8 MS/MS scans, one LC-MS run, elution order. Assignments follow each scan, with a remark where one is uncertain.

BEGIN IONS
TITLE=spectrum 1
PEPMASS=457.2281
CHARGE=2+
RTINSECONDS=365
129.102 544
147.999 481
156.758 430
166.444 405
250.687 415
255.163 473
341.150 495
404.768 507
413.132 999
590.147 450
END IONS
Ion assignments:
129.102 → y1-H2O
Ranked matches:
#1 KYQEM[Oxidation]AK (long shot, 35%)

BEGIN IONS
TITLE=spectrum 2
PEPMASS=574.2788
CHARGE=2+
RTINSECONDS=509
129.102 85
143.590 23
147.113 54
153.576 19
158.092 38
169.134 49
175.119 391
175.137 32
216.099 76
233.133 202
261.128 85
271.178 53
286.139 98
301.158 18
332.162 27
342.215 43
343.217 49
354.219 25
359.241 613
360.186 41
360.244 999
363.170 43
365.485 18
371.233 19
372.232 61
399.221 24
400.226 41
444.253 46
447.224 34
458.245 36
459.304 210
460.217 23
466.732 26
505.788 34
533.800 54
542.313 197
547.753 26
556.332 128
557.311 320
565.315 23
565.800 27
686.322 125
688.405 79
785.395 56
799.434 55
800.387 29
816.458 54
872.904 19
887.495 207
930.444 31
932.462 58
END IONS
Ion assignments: no assignments
Ranked matches: no confident match

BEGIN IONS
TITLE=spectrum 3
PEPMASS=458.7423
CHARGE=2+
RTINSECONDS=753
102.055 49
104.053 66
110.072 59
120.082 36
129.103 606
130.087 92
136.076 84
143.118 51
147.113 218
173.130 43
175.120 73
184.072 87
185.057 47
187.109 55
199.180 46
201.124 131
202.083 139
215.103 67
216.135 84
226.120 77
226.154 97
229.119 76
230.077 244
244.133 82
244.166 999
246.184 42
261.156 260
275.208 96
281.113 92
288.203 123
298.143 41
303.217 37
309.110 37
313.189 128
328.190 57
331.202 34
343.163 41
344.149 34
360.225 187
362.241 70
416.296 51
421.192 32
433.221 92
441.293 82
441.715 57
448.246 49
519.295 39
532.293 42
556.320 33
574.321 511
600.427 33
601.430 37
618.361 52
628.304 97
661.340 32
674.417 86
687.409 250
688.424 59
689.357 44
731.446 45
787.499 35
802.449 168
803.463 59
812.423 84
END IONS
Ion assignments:
129.103 → y1-H2O
574.321 → y5
261.156 → y2
687.409 → y6
230.077 → b2
147.113 → y1
360.225 → y3
202.083 → a2
313.189 → int. VVN
130.087 → y1-NH3
244.133 → y2-NH3
328.190 → int. IDV
343.163 → b3
344.149 → int. DID
Ranked matches:
#1 NDIDVVNK (toss-up, 60%)
Likely co-fragmented peptide: REFVEANEKIVSEKR (4+), giving y1 175.120, y2 303.217, b3 433.221, b4 532.293, y5 618.361, y6 731.446

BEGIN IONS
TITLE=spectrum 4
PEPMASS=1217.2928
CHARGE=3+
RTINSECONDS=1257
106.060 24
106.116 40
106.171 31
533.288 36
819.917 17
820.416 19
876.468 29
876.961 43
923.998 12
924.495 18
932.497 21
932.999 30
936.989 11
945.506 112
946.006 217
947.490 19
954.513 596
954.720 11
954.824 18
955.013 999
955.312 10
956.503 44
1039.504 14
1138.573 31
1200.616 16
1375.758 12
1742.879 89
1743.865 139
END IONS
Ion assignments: no assignments
Ranked matches: unidentified

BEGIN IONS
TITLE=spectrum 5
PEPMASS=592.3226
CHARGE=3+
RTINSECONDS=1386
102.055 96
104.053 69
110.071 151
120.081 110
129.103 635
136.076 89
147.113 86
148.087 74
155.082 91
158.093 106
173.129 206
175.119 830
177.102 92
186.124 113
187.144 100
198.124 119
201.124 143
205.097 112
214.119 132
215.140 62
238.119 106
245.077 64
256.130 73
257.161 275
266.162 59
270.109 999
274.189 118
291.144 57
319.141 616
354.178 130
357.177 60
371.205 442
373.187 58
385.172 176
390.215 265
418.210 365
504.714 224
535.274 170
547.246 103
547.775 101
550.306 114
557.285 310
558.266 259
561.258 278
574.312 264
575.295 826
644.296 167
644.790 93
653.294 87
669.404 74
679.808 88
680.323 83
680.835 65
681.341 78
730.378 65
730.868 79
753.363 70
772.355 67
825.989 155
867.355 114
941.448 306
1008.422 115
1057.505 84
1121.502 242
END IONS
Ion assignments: no assignments
Ranked matches: unknown

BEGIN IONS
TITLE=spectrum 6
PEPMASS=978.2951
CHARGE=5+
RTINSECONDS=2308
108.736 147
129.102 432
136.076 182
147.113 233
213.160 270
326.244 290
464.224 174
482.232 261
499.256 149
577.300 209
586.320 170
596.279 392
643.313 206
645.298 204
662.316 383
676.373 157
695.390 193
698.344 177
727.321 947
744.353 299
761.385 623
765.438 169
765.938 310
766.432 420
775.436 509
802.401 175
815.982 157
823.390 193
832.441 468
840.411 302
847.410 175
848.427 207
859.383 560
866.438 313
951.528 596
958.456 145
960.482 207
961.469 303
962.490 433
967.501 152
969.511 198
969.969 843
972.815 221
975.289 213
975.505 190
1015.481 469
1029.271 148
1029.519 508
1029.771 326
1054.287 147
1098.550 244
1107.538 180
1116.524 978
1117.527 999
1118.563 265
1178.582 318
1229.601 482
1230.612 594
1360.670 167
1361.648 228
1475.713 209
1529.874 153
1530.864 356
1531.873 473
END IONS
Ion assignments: no assignments
Ranked matches: no reliable match
Part of the spectrum fits: SHIQNM[Oxidation]ITGVTDGFEYK (2+), giving y1 147.113, y5 643.313, b6 727.321, y7 859.383, y8 958.456, y10 1116.524, y11 1229.601

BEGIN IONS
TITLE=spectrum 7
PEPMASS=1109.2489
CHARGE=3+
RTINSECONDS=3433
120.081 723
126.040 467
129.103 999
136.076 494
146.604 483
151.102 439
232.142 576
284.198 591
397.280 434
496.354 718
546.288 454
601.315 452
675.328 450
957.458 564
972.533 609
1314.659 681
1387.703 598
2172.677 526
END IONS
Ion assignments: no assignments
Ranked matches: none found

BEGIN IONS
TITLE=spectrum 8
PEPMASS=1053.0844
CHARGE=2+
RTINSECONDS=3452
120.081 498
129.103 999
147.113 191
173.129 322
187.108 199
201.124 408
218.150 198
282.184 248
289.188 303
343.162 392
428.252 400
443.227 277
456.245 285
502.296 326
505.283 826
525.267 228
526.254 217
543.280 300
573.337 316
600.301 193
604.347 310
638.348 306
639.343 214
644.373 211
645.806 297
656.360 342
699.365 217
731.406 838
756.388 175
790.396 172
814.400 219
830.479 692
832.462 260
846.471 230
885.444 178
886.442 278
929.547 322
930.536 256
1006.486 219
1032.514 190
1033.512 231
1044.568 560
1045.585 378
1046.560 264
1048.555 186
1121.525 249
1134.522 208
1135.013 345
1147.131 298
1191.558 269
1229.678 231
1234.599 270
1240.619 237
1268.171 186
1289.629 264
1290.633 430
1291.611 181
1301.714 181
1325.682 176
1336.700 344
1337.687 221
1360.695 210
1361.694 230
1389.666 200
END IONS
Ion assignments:
505.283 → y4
1044.568 → prec-NH3^2
201.124 → b2
428.252 → b4
343.162 → int. LND
1336.700 → y11
656.360 → b6
173.129 → a2
604.347 → y5
638.348 → b6-H2O
543.280 → b5
456.245 → int. LLND
846.471 → y7
525.267 → b5-H2O
526.254 → b5-NH3
639.343 → b6-NH3
Ranked matches:
#1 SLLNDLINNYVEIVKNMI (very likely, 90%)
Precursor error: +14.4 ppm

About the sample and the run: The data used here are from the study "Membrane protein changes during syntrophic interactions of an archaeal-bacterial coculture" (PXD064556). Species listed for the study: Nitratidesulfovibrio vulgaris str. Hildenborough and Methanococcus maripaludis S2. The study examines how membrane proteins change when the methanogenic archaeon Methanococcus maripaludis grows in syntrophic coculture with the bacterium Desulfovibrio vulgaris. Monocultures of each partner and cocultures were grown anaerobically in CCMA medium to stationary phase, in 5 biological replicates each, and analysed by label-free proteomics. Conditions of this sample: treatment: monoculture; material: whole cells; medium: CCMA medium, anaerobic, 37 °C; time: stationary phase. Proteolysis was carried out with trypsin. MS2 spectra: HCD, acquired on Orbitrap Exploris 480.